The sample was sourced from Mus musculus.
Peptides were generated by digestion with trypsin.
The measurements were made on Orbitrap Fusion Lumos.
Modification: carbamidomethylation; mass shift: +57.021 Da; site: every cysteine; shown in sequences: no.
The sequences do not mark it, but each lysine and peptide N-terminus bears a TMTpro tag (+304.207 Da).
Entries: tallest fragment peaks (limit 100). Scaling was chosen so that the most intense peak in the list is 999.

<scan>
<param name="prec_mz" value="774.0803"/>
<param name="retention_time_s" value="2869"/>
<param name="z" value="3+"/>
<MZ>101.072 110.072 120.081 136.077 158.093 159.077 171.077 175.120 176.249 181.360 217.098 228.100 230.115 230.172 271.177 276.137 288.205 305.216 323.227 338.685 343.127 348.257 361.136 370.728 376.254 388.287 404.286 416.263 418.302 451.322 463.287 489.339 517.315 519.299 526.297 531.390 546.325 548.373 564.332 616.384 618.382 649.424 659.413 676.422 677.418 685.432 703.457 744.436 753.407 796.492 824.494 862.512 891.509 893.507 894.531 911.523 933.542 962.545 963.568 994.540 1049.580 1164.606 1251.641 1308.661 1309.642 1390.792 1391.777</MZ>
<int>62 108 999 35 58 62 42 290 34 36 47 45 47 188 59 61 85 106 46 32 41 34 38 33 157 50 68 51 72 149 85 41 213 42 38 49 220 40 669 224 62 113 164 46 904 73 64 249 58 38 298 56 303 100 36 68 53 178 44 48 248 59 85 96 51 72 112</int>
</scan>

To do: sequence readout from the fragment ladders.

At charge 3+, a precursor m/z of 774.0803 gives a neutral mass of 2319.219 Da.

Here is the y series, read from the C-terminus and starting from water plus a proton (19.018):
y1 175.120: +156.102 = R
y2 288.205: +113.085 = L/I
y3 416.263: +128.058 = Q
y4 517.315: +101.052 = T
y5 616.384: +99.069 = V
y6 744.436: +128.052 = Q
y7 891.509: +147.073 = F
y8 962.545: +71.036 = A
y9 1049.580: +87.035 = S
y10 1164.606: +115.026 = D
y11 1251.641: +87.035 = S
y12 1308.661: +57.020 = G
Going from the last y ion to the whole peptide (MH+): 1011.57 = a gap that this step does not resolve

b ions: N-terminus first, starting mass one proton (1.007):
b1 376.254: +375.247 = A with the terminal +304.21
b2 463.287: +87.033 = S
b3 564.332: +101.045 = T
b4 677.418: +113.086 = L/I
b5 824.494: +147.076 = F
b6 911.523: +87.029 = S

The complement of y 1308.661 lies 101.05 from b 911.523: T

Match: ASTIFSTGSDSAFQVTQIR, calculated mass 2319.203 Da. The steps do not tell L from I, so the letters chosen there are not shown by the ladders.

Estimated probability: 99%
Annotated peaks: 120.081 is immonium F; 677.418 is b4; 564.332 is b3; 891.509 is y7; 824.494 is b5; 175.120 is y1; 744.436 is y6; 1049.580 is y9; 616.384 is y5; 546.325 is b3-H2O; 517.315 is y4; 962.545 is y8; 659.413 is b4-H2O; 376.254 is b1; 649.424 is a4; 305.216 is intact tag; 893.507 is b6-H2O; 1308.661 is y12; 288.205 is y2; 463.287 is b2; 1251.641 is y11; 911.523 is b6; 159.077 is int. TG; 101.072 is immonium Q; 276.137 is int. FQ; 1164.606 is y10; 271.177 is y2-NH3; 158.093 is y1-NH3; 416.263 is y3; 230.115 is int. TQ; 796.492 is a5; 361.136 is int. TGSD; 348.257 is a1